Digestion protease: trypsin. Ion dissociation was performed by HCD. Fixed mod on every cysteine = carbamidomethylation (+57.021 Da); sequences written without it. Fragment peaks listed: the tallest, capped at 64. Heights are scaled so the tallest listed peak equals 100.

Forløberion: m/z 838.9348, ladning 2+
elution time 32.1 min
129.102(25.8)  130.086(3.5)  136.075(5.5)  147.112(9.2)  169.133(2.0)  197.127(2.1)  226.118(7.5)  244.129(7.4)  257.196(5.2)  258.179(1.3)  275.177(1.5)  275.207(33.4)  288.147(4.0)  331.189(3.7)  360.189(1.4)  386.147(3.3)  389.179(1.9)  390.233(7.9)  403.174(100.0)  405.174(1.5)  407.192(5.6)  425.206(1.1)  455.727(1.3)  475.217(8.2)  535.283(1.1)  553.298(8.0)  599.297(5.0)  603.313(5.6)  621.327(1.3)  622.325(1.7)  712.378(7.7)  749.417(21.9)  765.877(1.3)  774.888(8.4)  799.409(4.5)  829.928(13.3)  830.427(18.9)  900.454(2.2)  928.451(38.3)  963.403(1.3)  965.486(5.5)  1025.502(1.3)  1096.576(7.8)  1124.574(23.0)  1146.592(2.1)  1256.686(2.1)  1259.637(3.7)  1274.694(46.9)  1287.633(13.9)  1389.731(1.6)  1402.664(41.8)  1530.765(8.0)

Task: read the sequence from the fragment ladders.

The precursor, m/z 838.9348 with charge state 2+, has neutral mass 1675.855 Da.

y ladder, starting at 19.018 for water plus a proton, read from the C-terminus:
y1 147.112: +128.094 = K
y2 275.207: +128.095 = K
y3 390.233: +115.026 = D
y4 553.298: +163.065 = Y
y6 749.417: +196.119 = tentatively P + V, order unknown
y8 965.486: +216.069 = tentatively D + T, or E + S, order unknown
y? 1274.694: +309.208 = a gap that this step does not resolve
y? 1389.731: +115.037 = D
What remains between the final y ion and the whole peptide (MH+)? 287.13 = tentatively M + R, or T + W, order unknown

b series | from N-terminus | start H+ (1.007):
b2 288.147: +287.140 = tentatively M + R, or T + W, order unknown
b3 403.174: +115.027 = D
b5 599.297: +196.123 = tentatively P + V, order unknown
b6 712.378: +113.081 = L/I
b7 799.409: +87.031 = S
b8 928.451: +129.042 = E
b9 1025.502: +97.051 = P
b10 1124.574: +99.072 = V
b11 1287.633: +163.059 = Y
b12 1402.664: +115.031 = D
b13 1530.765: +128.101 = K
Between the last b ion and the whole peptide (MH+ - H2O): 128.09 = K

The steps fix [287.140 Da]D[196.123 Da]LSEPVYDKK, where a mass stands for residues that they leave open. Mass does not tell L from I, so L stands for either.

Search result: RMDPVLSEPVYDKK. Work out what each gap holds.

- RM: calculated 287.142, observed 287.140
- PV: calculated 196.121, observed 196.123
Its calculated mass is 1675.860 Da, and the precursor gives 1675.855.

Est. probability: 0.99
Annotation:
147.112	y1
275.207	y2
390.233	y3
553.298	y4
749.417	y6
965.486	y8
1274.694	y11
1389.731	y12
288.147	b2
403.174	b3
599.297	b5
712.378	b6
799.409	b7
928.451	b8
1025.502	b9
1124.574	b10
1287.633	b11
1402.664	b12
1530.765	b13
765.877	b13++
129.102	y1-H2O
130.086	y1-NH3
257.196	y2-H2O
258.179	y2-NH3
535.283	y4-H2O
1256.686	y11-H2O
386.147	b3-NH3
455.727	b8-H2O++
900.454	a8
1096.576	a10
1259.637	a11
829.928	prec-H2O++
830.427	prec-NH3++
169.133	int PV-CO
197.127	int PV
244.129	int DK
360.189	int PVY
407.192	int YDK
475.217	int PVYD
603.313	int PVYDK
136.075	Y immonium